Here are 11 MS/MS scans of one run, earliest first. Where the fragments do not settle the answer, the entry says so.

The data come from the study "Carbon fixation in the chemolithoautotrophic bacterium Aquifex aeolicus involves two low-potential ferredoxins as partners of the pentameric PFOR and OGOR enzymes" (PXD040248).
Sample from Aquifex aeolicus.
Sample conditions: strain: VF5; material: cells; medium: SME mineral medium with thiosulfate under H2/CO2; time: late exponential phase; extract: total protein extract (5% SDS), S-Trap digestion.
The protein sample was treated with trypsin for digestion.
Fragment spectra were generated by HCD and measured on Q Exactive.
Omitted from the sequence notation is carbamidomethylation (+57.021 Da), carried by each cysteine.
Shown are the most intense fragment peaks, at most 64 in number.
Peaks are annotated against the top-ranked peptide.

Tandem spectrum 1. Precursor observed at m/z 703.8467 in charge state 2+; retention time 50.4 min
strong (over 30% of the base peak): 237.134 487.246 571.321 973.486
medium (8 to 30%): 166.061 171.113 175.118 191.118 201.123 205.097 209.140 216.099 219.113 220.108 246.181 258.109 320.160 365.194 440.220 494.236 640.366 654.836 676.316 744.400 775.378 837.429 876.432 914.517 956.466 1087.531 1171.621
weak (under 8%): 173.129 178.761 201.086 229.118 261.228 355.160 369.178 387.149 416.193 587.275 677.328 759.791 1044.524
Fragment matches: [(173.129, "TV-28 internal"), (175.118, "y1"), (191.118, "a2"), (201.123, "TV internal"), (216.099, "TN internal"), (219.113, "b2"), (320.160, "b3"), (416.193, "b4-18"), (487.246, "y8(2+)"), (676.316, "y5"), (775.378, "y6"), (876.432, "y7"), (956.466, "y8-17"), (973.486, "y8"), (1087.531, "y9")]
Leading candidate: AFTNPTVNSYHR, probability 0.99
PTMs: none | Monoisotopic mass: 1405.6739 Da | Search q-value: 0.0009

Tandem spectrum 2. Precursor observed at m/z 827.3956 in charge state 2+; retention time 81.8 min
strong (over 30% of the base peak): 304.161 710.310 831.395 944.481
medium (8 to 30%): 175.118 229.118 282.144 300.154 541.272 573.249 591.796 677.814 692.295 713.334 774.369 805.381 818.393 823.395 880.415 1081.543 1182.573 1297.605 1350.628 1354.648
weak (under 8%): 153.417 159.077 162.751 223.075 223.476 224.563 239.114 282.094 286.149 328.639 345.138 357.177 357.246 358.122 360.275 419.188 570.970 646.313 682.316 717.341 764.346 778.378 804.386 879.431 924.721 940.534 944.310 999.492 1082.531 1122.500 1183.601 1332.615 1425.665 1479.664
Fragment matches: [(175.118, "y1"), (229.118, "b2"), (239.114, "TH internal"), (282.144, "b3-18"), (286.149, "y2-18"), (300.154, "b3"), (304.161, "y2"), (345.138, "TAGD internal"), (357.177, "b4"), (419.188, "y3"), (541.272, "y10(2+)"), (573.249, "b6"), (591.796, "y11(2+)"), (646.313, "y5"), (677.814, "y13(2+)"), (682.316, "a7"), (692.295, "b7-18"), (710.310, "b7"), (713.334, "y14(2+)"), (717.341, "y6"), (774.369, "y7"), (805.381, "b8-18"), (818.393, "p-18(2+)"), (823.395, "b8"), (831.395, "y8"), (880.415, "b9"), (944.481, "y9"), (1081.543, "y10"), (1122.500, "b12"), (1182.573, "y11"), (1297.605, "y12"), (1332.615, "b14-18"), (1350.628, "b14"), (1354.648, "y13"), (1425.665, "y14"), (1479.664, "b15")]
Leading candidate: [Formyl]-VTAGDTHLGGANIDER, probability 0.90
PTMs: formylation on the N-terminus | Monoisotopic mass: 1652.7754 Da | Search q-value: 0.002

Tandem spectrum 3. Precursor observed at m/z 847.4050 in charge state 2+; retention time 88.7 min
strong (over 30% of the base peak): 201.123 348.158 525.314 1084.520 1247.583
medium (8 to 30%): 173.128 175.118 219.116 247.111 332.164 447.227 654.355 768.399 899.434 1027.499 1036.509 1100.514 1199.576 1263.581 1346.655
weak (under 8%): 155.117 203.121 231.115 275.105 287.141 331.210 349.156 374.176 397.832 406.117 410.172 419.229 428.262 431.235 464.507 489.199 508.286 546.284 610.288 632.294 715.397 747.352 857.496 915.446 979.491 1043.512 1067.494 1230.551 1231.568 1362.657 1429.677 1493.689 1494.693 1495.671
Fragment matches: [(173.128, "a2"), (175.118, "y1"), (201.123, "b2"), (219.116, "VM[Oxidation]-28 internal"), (247.111, "VM[Oxidation] internal"), (331.210, "y3"), (348.158, "b3"), (410.172, "M[Oxidation]VY internal"), (428.262, "y4"), (447.227, "b4"), (508.286, "y5-17"), (525.314, "y5"), (610.288, "b5"), (654.355, "y6"), (747.352, "y13(2+)"), (768.399, "y7"), (899.434, "y8"), (1027.499, "y9"), (1067.494, "y10-17"), (1084.520, "y10"), (1230.551, "y11-17"), (1247.583, "y11"), (1346.655, "y12"), (1493.689, "y13"), (1494.693, "y13 iso1")]
Leading candidate: TVM[Oxidation]VYGQMNEPPGVR, probability 0.99
PTMs: oxidation on M3 | Monoisotopic mass: 1692.7964 Da | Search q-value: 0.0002

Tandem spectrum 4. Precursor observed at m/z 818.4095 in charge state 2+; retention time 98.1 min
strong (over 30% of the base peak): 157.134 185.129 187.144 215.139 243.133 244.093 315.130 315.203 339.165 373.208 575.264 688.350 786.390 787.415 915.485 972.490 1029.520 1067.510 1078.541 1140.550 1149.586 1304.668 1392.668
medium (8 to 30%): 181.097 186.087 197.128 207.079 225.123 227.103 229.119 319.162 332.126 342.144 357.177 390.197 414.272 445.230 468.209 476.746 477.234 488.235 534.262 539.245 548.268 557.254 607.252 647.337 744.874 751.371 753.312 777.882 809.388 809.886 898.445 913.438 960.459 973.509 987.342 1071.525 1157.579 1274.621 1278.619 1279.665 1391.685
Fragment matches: [(215.139, "a2"), (225.123, "b2-18"), (227.103, "PE internal"), (243.133, "b2"), (244.093, "NE internal"), (315.130, "NEA internal"), (339.165, "b3-18"), (357.177, "b3"), (373.208, "y3"), (468.209, "b4-18"), (488.235, "y4"), (539.245, "b5-18"), (557.254, "b5"), (575.264, "y5"), (688.350, "y6"), (744.874, "y13-17(2+)"), (787.415, "y7"), (809.388, "p-17(2+)"), (809.886, "p-17(2+) iso1"), (898.445, "y8-17"), (915.485, "y8"), (1078.541, "y9"), (1149.586, "y10"), (1278.619, "y11"), (1392.668, "y12")]
Leading candidate: EINEAYQVLSDPEK isolated at M+1, probability 0.90
PTMs: none | Monoisotopic mass: 1633.7835 Da | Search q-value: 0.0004

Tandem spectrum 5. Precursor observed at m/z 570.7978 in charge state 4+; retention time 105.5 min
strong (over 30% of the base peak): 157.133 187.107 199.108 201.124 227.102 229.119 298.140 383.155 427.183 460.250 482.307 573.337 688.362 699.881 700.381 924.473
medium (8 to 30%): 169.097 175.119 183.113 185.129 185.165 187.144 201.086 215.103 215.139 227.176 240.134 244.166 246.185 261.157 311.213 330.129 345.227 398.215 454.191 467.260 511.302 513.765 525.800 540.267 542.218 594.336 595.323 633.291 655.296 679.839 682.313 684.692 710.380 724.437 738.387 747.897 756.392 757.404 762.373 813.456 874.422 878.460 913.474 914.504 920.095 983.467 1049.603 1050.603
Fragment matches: [(201.124, "a2"), (229.119, "b2"), (261.157, "y2"), (298.140, "PEA internal"), (330.129, "EAE internal"), (398.215, "y3"), (427.183, "PEAE internal"), (511.302, "y4"), (525.800, "y9(2+)"), (540.267, "PEAEI internal"), (594.336, "y10(2+)"), (655.296, "b6"), (684.692, "y18(3+)"), (699.881, "y12(2+)"), (700.381, "y12(2+) iso1"), (747.897, "y13-18(2+)"), (813.456, "y14(2+)"), (913.474, "y16(2+)"), (1050.603, "y9")]
Leading candidate: IDPEAEINPNHPN[Deamidated]LTILHNK, probability 0.80; else other, probability 0.20

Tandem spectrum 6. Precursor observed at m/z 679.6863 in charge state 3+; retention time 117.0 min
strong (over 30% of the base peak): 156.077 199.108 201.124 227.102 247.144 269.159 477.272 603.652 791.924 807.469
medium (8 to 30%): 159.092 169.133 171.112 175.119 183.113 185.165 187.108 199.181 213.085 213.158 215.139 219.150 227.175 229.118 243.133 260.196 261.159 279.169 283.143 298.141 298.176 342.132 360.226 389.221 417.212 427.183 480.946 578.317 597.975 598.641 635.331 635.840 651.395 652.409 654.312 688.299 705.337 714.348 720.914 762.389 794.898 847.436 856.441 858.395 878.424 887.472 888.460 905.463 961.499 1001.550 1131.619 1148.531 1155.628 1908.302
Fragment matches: [(156.077, "y1"), (201.124, "a2"), (229.118, "b2"), (269.159, "y2"), (298.141, "PEA internal"), (298.176, "a3"), (342.132, "DPE internal"), (427.183, "PEAE internal"), (578.317, "y10(2+)"), (635.331, "y11(2+)"), (654.312, "PEAEIN internal"), (791.924, "y14(2+)"), (807.469, "y7"), (847.436, "y15-18(2+)"), (856.441, "y15(2+)"), (1155.628, "y10")]
Leading candidate: IDPEAEINPNHPNLTILH, probability 0.90
PTMs: none | Monoisotopic mass: 2036.0327 Da | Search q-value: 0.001

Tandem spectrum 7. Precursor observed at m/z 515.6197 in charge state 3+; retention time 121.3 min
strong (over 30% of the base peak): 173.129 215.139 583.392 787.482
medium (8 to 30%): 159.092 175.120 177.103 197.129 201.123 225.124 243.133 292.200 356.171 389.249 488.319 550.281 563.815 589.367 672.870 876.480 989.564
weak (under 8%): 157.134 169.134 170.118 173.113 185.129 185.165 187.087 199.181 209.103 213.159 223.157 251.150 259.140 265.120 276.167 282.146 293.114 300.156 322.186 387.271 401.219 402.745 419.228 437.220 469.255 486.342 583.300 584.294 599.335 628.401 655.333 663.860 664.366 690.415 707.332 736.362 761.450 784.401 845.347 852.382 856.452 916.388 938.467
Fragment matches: [(173.129, "a2"), (175.120, "y1"), (201.123, "b2"), (259.140, "y2-17"), (276.167, "y2"), (300.156, "LDA internal"), (322.186, "AHL internal"), (356.171, "FAH internal"), (389.249, "y3"), (401.219, "b4-18"), (419.228, "b4"), (469.255, "IFAH internal"), (488.319, "y4"), (563.815, "y10(2+)"), (589.367, "y5"), (599.335, "y11(2+)"), (663.860, "y12-18(2+)"), (664.366, "y12-18(2+) iso1"), (672.870, "y12(2+)"), (690.415, "y6"), (761.450, "y7"), (784.401, "b7"), (876.480, "y8"), (938.467, "b9-18"), (989.564, "y9")]
Leading candidate: SIFAHLDATTVLTR, probability 0.99
PTMs: none | Monoisotopic mass: 1543.8358 Da | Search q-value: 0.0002

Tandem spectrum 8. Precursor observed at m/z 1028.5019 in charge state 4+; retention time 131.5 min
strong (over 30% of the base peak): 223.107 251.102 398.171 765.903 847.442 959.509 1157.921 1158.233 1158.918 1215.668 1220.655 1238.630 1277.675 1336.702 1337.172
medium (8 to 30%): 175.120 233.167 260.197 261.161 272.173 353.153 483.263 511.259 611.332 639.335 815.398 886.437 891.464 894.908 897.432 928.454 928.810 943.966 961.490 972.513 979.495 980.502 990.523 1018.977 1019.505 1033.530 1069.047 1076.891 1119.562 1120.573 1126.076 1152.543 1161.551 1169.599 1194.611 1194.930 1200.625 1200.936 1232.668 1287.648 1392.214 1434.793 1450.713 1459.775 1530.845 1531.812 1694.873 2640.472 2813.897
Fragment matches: [(223.107, "a2"), (233.167, "FL-28 internal"), (251.102, "b2"), (260.197, "y2"), (261.161, "FL internal"), (398.171, "b3"), (483.263, "a4"), (511.259, "b4"), (639.335, "y11(2+)"), (765.903, "y14(2+)"), (847.442, "y15(2+)"), (891.464, "y25(3+)"), (961.490, "y17(2+)"), (1033.530, "y29(3+)"), (1069.047, "y20(2+)"), (1119.562, "y31(3+)"), (1157.921, "y32(3+)"), (1220.655, "y10"), (1277.675, "y11"), (1336.702, "y25(2+)"), (1392.214, "y26-17(2+)")]
Leading candidate: SYFLQDEEGQIQPTHSISAGLDYPGVGPEHALFHEIK isolated at M+1, probability 0.85; else other, probability 0.15
PTMs: none | Monoisotopic mass: 4108.9807 Da | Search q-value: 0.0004

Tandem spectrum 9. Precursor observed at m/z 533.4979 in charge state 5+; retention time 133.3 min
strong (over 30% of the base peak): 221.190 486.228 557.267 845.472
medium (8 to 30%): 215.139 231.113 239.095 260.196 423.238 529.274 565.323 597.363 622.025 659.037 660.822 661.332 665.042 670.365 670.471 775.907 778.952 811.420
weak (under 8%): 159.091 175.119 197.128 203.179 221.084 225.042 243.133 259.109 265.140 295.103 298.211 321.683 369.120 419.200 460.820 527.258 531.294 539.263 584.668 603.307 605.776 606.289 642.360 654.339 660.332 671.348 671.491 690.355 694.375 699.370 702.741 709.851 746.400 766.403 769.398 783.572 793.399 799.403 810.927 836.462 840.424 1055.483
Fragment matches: [(260.196, "y2"), (298.211, "LLA internal"), (460.820, "y8(2+)"), (486.228, "b4"), (529.274, "a5"), (539.263, "b5-18"), (557.267, "b5"), (565.323, "y15(3+)"), (597.363, "y11(2+)"), (622.025, "y17(3+)"), (665.042, "y18(3+)"), (702.741, "y19(3+)"), (778.952, "y14(2+)"), (783.572, "y7"), (799.403, "b7")]
Leading candidate: AREEALELGHSYLGSEHILLALIK isolated at M+1, probability 0.90
PTMs: none | Monoisotopic mass: 2661.4490 Da | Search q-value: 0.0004

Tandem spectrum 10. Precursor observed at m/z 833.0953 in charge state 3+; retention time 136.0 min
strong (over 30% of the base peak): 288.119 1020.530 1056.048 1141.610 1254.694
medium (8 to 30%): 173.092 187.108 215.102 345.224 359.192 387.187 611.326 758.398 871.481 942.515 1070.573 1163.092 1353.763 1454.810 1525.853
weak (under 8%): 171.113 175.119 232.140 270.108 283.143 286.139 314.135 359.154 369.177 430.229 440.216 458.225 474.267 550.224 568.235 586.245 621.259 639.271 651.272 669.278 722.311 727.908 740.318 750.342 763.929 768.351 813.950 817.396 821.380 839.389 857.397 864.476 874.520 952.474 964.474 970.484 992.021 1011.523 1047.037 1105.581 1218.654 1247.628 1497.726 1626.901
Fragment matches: [(171.113, "VA internal"), (173.092, "b2"), (175.119, "y1"), (187.108, "DV-28 internal"), (215.102, "DV internal"), (270.108, "b3-18"), (286.139, "ADV internal"), (288.119, "b3"), (345.224, "y3"), (359.192, "a4"), (369.177, "b4-18"), (387.187, "b4"), (430.229, "a5"), (440.216, "b5-18"), (458.225, "b5"), (474.267, "y4"), (611.326, "y5"), (651.272, "b8-18"), (669.278, "b8"), (727.908, "y13(2+)"), (758.398, "y6"), (813.950, "y15(2+)"), (864.476, "y16(2+)"), (871.481, "y7"), (942.515, "y8"), (992.021, "y19(2+)"), (1011.523, "y20-18(2+)"), (1020.530, "y20(2+)"), (1047.037, "y21-18(2+)"), (1056.048, "y21(2+)"), (1070.573, "y9"), (1105.581, "y22(2+)"), (1141.610, "y10"), (1163.092, "y23(2+)"), (1254.694, "y11"), (1353.763, "y12"), (1454.810, "y13"), (1525.853, "y14"), (1626.901, "y15")]
Leading candidate: TADVAGD[Dehydrated]GTTTATVLAQAIFHEGLR, probability 0.85; else other, probability 0.15
PTMs: dehydration on D7 | Monoisotopic mass: 2496.2609 Da

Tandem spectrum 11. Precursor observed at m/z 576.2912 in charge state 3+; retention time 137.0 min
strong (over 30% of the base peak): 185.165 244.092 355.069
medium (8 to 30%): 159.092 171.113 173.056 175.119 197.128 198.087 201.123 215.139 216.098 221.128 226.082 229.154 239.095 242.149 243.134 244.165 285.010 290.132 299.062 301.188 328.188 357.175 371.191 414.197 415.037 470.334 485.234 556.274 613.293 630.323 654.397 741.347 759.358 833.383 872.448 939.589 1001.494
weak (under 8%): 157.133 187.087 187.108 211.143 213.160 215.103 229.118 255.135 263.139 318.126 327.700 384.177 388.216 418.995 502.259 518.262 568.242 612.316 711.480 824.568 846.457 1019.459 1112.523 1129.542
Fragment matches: [(173.056, "b2"), (187.108, "y2-17"), (216.098, "a3"), (226.082, "b3-18"), (242.149, "ALG internal"), (244.092, "b3"), (301.188, "y3"), (357.175, "b4"), (371.191, "y4-17"), (388.216, "y4"), (414.197, "b5"), (485.234, "b6"), (502.259, "y5"), (556.274, "y10-18(2+)"), (612.316, "y6-18"), (613.293, "y6-17"), (630.323, "y6"), (741.347, "y7-18"), (759.358, "y7"), (872.448, "y8"), (1001.494, "y9"), (1112.523, "y10-17"), (1129.542, "y10")]
Leading candidate: [Formyl]-GSALGALQELEQNSPGK, probability 0.90
PTMs: formylation on the N-terminus | Monoisotopic mass: 1725.8533 Da | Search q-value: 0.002